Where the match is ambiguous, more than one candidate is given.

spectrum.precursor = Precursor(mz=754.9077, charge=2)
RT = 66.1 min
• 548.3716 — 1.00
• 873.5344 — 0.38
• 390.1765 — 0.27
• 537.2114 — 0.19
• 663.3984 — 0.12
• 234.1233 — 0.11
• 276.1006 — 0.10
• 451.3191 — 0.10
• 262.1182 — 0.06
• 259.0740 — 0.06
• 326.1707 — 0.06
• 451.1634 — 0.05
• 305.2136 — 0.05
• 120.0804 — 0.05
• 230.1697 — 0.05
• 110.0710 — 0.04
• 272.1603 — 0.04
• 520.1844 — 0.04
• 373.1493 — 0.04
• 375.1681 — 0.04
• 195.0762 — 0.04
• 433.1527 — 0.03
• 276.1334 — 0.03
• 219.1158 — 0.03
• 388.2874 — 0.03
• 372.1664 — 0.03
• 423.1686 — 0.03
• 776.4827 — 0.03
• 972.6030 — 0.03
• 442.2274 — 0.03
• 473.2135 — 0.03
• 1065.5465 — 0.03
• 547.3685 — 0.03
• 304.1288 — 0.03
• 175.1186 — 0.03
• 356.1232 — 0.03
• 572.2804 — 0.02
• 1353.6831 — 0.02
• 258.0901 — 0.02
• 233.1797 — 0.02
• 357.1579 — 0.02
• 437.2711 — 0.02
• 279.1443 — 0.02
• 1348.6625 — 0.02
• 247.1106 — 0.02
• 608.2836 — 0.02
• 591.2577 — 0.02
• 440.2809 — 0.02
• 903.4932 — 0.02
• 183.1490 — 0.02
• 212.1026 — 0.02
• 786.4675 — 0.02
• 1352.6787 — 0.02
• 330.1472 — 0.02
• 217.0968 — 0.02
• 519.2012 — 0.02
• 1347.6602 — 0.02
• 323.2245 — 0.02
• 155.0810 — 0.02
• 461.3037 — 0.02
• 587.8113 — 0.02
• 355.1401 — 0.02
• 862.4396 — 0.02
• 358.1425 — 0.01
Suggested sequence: NFQM(+15.99)VPLDPK(+304.21) (prob. 99%)
PTMs: oxidation on M4 and a TMTpro tag on K10
Monoisotopic mass: 1507.8029 Da
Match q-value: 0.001
Protein: Thrombospondin-2 (THBS2, P35442)
Position in protein: 961-970
Taxon: Homo sapiens
Observed mass: 1507.801 Da
Order not fixed by the main ion series: N1-F2
Assigned peaks:
• 548.3716 — 1.00 y2
• 873.5344 — 0.38 y5
• 390.1765 — 0.27 b3
• 537.2114 — 0.19 b4
• 663.3984 — 0.12 y3
• 234.1233 — 0.11 a2
• 276.1006 — 0.10 int(QM(+15.99))
• 451.3191 — 0.10 y1
• 262.1182 — 0.06 b2
• 259.0740 — 0.06 unassigned
• 326.1707 — 0.06 int(PLD)
• 451.1634 — 0.05 unassigned
• 305.2136 — 0.05 cleaved tag
• 120.0804 — 0.05 Imm-F
• 230.1697 — 0.05 unassigned
• 110.0710 — 0.04 unassigned
• 272.1603 — 0.04 unassigned
• 520.1844 — 0.04 b4-NH3
• 373.1493 — 0.04 b3-NH3
• 375.1681 — 0.04 int(QM(+15.99)V)
• 195.0762 — 0.04 unassigned
• 433.1527 — 0.03 unassigned
• 276.1334 — 0.03 int(FQ)
• 219.1158 — 0.03 int(M(+15.99)V-CO)
• 388.2874 — 0.03 unassigned
• 372.1664 — 0.03 b3-H2O
• 423.1686 — 0.03 int(FQM(+15.99))
• 776.4827 — 0.03 y4
• 972.6030 — 0.03 y6
• 442.2274 — 0.03 unassigned
• 473.2135 — 0.03 b4-CH4SO
• 1065.5465 — 0.03 unassigned
• 547.3685 — 0.03 unassigned
• 304.1288 — 0.03 unassigned
• 175.1186 — 0.03 unassigned
• 356.1232 — 0.03 unassigned
• 572.2804 — 0.02 b5-CH4SO
• 1353.6831 — 0.02 unassigned
• 258.0901 — 0.02 unassigned
• 233.1797 — 0.02 unassigned
• 357.1579 — 0.02 unassigned
• 437.2711 — 0.02 y5 2+
• 279.1443 — 0.02 unassigned
• 1348.6625 — 0.02 unassigned
• 247.1106 — 0.02 int(M(+15.99)V)
• 608.2836 — 0.02 unassigned
• 591.2577 — 0.02 unassigned
• 440.2809 — 0.02 unassigned
• 903.4932 — 0.02 unassigned
• 183.1490 — 0.02 unassigned
• 212.1026 — 0.02 unassigned
• 786.4675 — 0.02 unassigned
• 1352.6787 — 0.02 unassigned
• 330.1472 — 0.02 unassigned
• 217.0968 — 0.02 unassigned
• 519.2012 — 0.02 b4-H2O
• 1347.6602 — 0.02 unassigned
• 323.2245 — 0.02 unassigned
• 155.0810 — 0.02 unassigned
• 461.3037 — 0.02 unassigned
• 587.8113 — 0.02 unassigned
• 355.1401 — 0.02 unassigned
• 862.4396 — 0.02 unassigned
• 358.1425 — 0.01 unassigned

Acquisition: Sample origin: Homo sapiens. Digestion: trypsin. These are HCD spectra acquired on Orbitrap Exploris 480.